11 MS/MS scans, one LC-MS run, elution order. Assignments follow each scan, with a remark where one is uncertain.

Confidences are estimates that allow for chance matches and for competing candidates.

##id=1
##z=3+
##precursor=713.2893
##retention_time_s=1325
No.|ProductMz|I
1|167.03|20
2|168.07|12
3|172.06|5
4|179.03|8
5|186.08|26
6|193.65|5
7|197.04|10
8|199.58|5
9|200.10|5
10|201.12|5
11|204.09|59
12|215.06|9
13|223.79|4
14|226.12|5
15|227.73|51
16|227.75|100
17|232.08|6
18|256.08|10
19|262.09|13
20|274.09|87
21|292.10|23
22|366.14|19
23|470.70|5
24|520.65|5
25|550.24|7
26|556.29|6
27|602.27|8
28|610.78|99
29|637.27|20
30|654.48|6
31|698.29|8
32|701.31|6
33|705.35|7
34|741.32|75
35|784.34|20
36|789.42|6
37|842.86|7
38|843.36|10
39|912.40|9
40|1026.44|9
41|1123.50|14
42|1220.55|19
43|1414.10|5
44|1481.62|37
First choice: TC(+57.02)PPNQFSC(+57.02)ASGR + O-linked sugar of composition HexNAc1Hex1NeuAc1 (+656.228 Da) (site open)
Chance of being right: 90%
Interpreted peaks:
ion	m/z
y_5	550.24
y_6	637.27
y_7	784.34
y_8	912.40
y_9	1026.44
y_10	1123.50
y_11	1220.55
y_11^2	610.78
b_2	262.09
b_6	698.29
y_11-NH3^2	602.27
oxonium HexNAc-2H2O	168.07
oxonium HexNAc-H2O	186.08
oxonium HexNAc	204.09
oxonium NeuAc-H2O	274.09
oxonium NeuAc	292.10
oxonium HexHexNAc	366.14
Y0^2	741.32
Y1^2	842.86
Y0	1481.62
Y1^2+i	843.36

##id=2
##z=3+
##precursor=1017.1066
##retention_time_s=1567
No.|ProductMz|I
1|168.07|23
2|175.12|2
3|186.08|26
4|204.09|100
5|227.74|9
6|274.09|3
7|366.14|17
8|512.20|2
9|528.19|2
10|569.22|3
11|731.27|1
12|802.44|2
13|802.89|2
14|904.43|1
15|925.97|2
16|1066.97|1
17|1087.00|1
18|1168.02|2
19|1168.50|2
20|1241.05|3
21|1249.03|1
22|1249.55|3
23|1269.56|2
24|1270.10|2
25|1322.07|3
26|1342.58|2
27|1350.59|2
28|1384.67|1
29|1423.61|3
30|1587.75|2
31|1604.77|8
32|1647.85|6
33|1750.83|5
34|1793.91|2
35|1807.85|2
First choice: none found

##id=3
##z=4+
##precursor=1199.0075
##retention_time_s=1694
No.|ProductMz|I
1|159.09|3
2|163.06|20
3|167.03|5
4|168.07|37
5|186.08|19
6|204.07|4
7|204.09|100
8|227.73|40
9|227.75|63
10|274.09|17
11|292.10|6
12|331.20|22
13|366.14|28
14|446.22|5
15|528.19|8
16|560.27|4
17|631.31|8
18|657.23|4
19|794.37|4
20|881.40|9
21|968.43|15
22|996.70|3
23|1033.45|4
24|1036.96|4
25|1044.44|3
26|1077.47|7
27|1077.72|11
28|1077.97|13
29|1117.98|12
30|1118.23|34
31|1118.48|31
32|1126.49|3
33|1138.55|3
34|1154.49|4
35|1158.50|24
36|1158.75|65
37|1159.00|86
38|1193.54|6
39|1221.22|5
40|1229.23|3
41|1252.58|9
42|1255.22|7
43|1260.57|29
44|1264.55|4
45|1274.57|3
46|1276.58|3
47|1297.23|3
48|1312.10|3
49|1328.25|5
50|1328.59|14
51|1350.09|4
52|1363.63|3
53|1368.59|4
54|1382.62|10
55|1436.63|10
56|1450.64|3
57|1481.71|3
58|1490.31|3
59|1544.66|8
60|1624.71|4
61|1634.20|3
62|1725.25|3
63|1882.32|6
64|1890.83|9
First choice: WPADKENDTGIVGQHSSC(+57.02)DVQGGGISSYANDPSK with an N-glycan of about 1216 Da, composition not settled
Chance of being right: 90%
Interpreted peaks:
ion	m/z
y_3	331.20
y_4	446.22
y_5	560.27
y_6	631.31
y_7	794.37
y_8	881.40
y_9	968.43
y_11	1138.55
y_13	1252.58
y_20^2	1033.45
y_25^2	1260.57
y_27^2	1368.59
b_30^3	1044.44
y_14-NH3	1363.63
b_21-NH3^2	1154.49
oxonium HexNAc-2H2O	168.07
oxonium HexNAc-H2O	186.08
oxonium HexNAc	204.09
oxonium HexHexNAc	366.14
oxonium Hex2HexNAc	528.19
Y3^4	1036.96
Y4^4	1077.47
Y5^4	1117.98
Y2^3	1328.25
Y5^3	1490.31
imm. W	159.09
Y4^4+i	1077.72
Y4^4+2i	1077.97
Y5^4+i	1118.23
Y5^4+2i	1118.48
Y2^3+i	1328.59

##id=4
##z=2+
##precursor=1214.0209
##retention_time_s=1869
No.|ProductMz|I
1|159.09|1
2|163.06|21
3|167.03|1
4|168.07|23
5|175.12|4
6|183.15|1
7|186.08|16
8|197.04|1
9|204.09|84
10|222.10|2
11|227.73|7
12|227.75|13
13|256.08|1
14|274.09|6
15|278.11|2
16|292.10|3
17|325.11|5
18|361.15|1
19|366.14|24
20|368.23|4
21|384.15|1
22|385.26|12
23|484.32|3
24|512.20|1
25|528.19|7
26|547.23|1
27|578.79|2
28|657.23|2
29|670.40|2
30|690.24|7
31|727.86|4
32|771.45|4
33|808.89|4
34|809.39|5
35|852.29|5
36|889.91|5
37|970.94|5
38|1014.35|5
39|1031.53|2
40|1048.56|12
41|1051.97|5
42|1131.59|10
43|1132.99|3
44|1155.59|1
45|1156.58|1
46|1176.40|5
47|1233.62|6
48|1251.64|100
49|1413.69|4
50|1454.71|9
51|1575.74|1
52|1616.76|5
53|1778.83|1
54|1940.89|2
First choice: NYTWVPIR, glycosylated (about 1378 Da of glycan, composition uncertain)
Chance of being right: 90%
Interpreted peaks:
ion	m/z
y_1	175.12
y_3	385.26
y_4	484.32
y_5	670.40
y_6	771.45
b_2	278.11
y_3-NH3	368.23
b_3-H2O	361.15
b_4-H2O	547.23
oxonium HexNAc-2H2O	168.07
oxonium HexNAc-H2O	186.08
oxonium HexNAc	204.09
oxonium HexHexNAc	366.14
oxonium Hex2HexNAc	528.19
Y2^2	727.86
Y3^2	808.89
Y4^2	889.91
Y5^2	970.94
Y0	1048.56
Y1	1251.64
Y2	1454.71
Y3	1616.76
Y4	1778.83
Y5	1940.89
imm. W	159.09
Y3^2+i	809.39

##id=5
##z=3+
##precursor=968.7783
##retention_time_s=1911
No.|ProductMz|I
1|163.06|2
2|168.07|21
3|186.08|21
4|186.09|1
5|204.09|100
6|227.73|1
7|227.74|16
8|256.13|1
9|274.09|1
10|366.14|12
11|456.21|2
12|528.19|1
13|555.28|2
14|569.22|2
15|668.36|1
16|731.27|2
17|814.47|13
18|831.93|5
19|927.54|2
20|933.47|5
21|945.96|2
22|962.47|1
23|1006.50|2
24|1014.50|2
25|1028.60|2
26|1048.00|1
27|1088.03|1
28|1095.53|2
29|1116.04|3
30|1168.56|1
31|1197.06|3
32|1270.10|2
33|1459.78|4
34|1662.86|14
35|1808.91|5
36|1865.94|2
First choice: VSN(+1444.53)MTLPASAEVLK
Chance of being right: 90%
Molecular formula: C119H202N20O60S
Calculated mass: 2903.3091 Da
Bonds covered: 3 of 13
Interpreted peaks:
ion	m/z
y_8	814.47
y_9	927.54
y_10	1028.60
oxonium HexNAc-2H2O	168.07
oxonium HexNAc-H2O	186.08
oxonium HexNAc	204.09
oxonium HexHexNAc	366.14
oxonium Hex2HexNAc	528.19
Y1^2	831.93
Y2^2	933.47
Y2+Fuc^2	1006.50
Y3^2	1014.50
Y4^2	1095.53
Y0	1459.78
Y1	1662.86
Y1+Fuc	1808.91
Y2	1865.94
PAS internal	256.13
PASAE internal	456.21
PASAEV internal	555.28

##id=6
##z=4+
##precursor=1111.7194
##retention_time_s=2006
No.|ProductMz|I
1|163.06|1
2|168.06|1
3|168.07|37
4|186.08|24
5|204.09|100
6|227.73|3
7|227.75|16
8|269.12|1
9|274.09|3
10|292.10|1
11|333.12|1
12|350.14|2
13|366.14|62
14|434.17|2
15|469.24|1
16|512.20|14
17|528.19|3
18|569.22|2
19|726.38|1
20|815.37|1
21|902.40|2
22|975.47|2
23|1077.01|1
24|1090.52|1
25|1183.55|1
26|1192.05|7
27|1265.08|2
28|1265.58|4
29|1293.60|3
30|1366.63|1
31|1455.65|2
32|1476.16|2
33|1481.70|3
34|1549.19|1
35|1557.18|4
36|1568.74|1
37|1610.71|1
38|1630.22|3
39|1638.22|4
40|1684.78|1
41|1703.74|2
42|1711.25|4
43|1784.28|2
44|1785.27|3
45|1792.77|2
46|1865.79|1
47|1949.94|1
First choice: unidentified

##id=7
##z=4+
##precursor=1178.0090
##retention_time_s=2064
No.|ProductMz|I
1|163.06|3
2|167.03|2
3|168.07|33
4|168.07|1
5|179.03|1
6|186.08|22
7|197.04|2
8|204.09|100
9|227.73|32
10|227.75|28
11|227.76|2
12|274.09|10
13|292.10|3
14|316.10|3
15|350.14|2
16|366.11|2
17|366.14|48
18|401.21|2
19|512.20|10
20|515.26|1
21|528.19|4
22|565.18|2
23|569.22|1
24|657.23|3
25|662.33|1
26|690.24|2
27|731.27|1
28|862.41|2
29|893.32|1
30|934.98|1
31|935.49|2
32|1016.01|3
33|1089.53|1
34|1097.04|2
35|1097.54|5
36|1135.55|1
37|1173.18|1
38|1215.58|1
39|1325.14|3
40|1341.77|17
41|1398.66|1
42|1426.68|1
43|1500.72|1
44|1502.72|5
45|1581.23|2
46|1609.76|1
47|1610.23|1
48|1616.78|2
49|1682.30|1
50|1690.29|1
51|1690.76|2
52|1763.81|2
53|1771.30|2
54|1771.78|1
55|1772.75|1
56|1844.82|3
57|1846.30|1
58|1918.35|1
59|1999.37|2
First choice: SDVLN(+2262.81)TSLNPTSQQVAEFNPER
Chance of being right: 90%
Molecular formula: C190H306N36O101
Calculated mass: 4707.9915 Da
Bonds covered: 7 of 21
Interpreted peaks:
ion	m/z
y_3	401.21
y_4	515.26
y_5	662.33
y_7	862.41
y_9	1089.53
y_13	1502.72
y_14	1616.78
oxonium HexNAc-2H2O	168.07
oxonium HexNAc-H2O	186.08
oxonium HexNAc	204.09
oxonium NeuAc-H2O	274.09
oxonium NeuAc	292.10
oxonium HexHexNAc	366.14
oxonium HexHexNAcFuc	512.20
oxonium Hex2HexNAc	528.19
oxonium HexHexNAcNeuAc	657.23
Y1^2	1325.14
Y2^2	1426.68

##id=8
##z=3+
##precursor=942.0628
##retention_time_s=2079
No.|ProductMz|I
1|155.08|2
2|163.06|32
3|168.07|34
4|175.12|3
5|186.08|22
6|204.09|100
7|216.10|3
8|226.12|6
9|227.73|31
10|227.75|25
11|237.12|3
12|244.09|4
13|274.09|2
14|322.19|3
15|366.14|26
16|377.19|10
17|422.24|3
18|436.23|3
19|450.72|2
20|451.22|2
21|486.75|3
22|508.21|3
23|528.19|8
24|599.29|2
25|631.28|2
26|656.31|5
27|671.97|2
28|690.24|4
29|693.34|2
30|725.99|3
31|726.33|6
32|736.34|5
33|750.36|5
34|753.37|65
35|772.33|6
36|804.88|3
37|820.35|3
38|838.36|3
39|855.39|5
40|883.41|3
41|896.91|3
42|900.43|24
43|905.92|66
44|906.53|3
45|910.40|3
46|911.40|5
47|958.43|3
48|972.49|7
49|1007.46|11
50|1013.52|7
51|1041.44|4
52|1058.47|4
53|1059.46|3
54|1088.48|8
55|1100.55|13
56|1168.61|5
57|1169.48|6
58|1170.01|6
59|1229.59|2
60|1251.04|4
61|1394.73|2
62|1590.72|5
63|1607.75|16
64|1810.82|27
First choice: YTN(+1216.42)ESLFPGYNFR
Chance of being right: 90%
Molecular formula: C121H178N20O57
Calculated mass: 2823.1645 Da
Bonds covered: 10 of 12
Interpreted peaks:
ion	m/z
y_1	175.12
y_2	322.19
y_3	436.23
y_4	599.29
y_5	656.31
y_6	753.37
y_6^2	377.19
y_7	900.43
y_7^2	450.72
y_8	1013.52
y_9	1100.55
y_10	1229.59
b_4	508.21
b_7	855.39
y_6-NH3	736.34
y_7-NH3	883.41
b_7-NH3	838.36
a_2	237.12
oxonium HexNAc-2H2O	168.07
oxonium HexNAc-H2O	186.08
oxonium HexNAc	204.09
oxonium HexHexNAc	366.14
oxonium Hex2HexNAc	528.19
Y2^3	671.97
Y3^3	725.99
Y1^2	905.92
Y2^2	1007.46
Y3^2	1088.48
Y0	1607.75
Y1	1810.82
PG internal	155.08
TN internal	216.10
NE internal	244.09
y_7^2+i	451.22
Y3^3+i	726.33

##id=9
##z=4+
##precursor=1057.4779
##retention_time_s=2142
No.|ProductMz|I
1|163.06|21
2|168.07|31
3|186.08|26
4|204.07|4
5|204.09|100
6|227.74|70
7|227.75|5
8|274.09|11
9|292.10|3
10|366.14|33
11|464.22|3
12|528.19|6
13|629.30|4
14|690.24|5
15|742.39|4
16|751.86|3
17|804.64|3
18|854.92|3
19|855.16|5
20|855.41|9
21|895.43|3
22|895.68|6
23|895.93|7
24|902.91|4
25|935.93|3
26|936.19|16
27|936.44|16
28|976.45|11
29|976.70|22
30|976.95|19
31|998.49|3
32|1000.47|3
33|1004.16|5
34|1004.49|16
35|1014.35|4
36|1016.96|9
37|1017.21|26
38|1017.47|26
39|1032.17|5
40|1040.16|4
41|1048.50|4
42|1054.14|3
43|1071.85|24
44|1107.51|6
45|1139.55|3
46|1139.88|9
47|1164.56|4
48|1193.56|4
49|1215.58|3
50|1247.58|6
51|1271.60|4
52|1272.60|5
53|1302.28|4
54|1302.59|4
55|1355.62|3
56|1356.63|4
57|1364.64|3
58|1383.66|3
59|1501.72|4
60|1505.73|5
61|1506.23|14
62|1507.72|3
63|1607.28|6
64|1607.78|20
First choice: LGLANNTLVYFTSDHGAHVEELGPNGER carrying about 1216 Da of N-glycan of unsettled composition
Chance of being right: 90%
Interpreted peaks:
ion	m/z
y_6	629.30
y_7	742.39
y_9	1000.47
y_13	1364.64
y_14	1501.72
y_17^2	902.91
y_18^2	976.45
y_20^2	1107.51
y_23^2	1271.60
y_25-NH3^2	1355.62
oxonium HexNAc-2H2O	168.07
oxonium HexNAc-H2O	186.08
oxonium HexNAc	204.09
oxonium HexHexNAc	366.14
oxonium Hex2HexNAc	528.19
Y2^4	854.92
Y3^4	895.43
Y4^4	935.93
Y0^3	1004.16
Y1^3	1071.85
Y2^3	1139.55
Y3^3	1193.56
Y4^3	1247.58
Y0^2	1505.73
Y1^2	1607.28
Y2^4+i	855.16
Y2^4+2i	855.41
Y3^4+i	895.68
Y3^4+2i	895.93
y_18^2+i	976.95
Y0^3+i	1004.49
Y2^3+i	1139.88
Y0^2+i	1506.23
Y1^2+i	1607.78

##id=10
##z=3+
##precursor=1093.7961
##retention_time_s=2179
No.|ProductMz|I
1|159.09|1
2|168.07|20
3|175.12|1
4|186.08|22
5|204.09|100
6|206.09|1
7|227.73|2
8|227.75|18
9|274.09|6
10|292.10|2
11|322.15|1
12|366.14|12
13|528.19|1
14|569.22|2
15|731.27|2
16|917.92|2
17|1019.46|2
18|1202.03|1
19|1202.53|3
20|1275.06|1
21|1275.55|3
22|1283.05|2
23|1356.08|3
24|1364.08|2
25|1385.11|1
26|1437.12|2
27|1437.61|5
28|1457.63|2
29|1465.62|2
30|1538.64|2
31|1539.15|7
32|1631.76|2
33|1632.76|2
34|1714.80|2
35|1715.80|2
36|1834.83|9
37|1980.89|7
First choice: unknown

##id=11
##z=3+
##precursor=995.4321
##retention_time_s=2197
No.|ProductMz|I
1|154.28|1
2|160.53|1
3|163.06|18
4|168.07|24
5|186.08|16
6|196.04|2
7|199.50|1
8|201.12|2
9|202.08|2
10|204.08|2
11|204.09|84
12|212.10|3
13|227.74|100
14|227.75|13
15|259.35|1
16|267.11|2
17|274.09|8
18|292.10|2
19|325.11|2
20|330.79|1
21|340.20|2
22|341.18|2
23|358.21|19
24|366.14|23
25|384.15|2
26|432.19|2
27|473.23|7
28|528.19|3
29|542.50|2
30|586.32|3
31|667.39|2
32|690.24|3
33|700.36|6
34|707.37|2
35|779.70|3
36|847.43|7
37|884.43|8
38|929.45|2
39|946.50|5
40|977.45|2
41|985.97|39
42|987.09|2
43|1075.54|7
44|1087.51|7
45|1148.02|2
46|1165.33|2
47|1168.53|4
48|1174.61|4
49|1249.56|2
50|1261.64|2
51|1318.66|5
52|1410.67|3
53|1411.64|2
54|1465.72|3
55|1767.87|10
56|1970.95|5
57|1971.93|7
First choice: NSTFGSVEVFNLDPNK plus an N-glycan near 1216 Da; its composition is open
Chance of being right: 90%
Interpreted peaks:
ion	m/z
y_3	358.21
y_4	473.23
y_5	586.32
y_6	700.36
y_7	847.43
y_8	946.50
y_9	1075.54
y_10	1174.61
y_11	1261.64
y_12	1318.66
y_13	1465.72
b_2	202.08
y_3-H2O	340.20
y_3-NH3	341.18
b_4-H2O	432.19
oxonium HexNAc-2H2O	168.07
oxonium HexNAc-H2O	186.08
oxonium HexNAc	204.09
oxonium HexHexNAc	366.14
oxonium Hex2HexNAc	528.19
Y0^2	884.43
Y1^2	985.97
Y2^2	1087.51
Y3^2	1168.53
Y4^2	1249.56
Y0	1767.87
Y1	1970.95
PN internal	212.10

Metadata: The sample was digested using trypsin. Spectra were acquired by HCD fragmentation.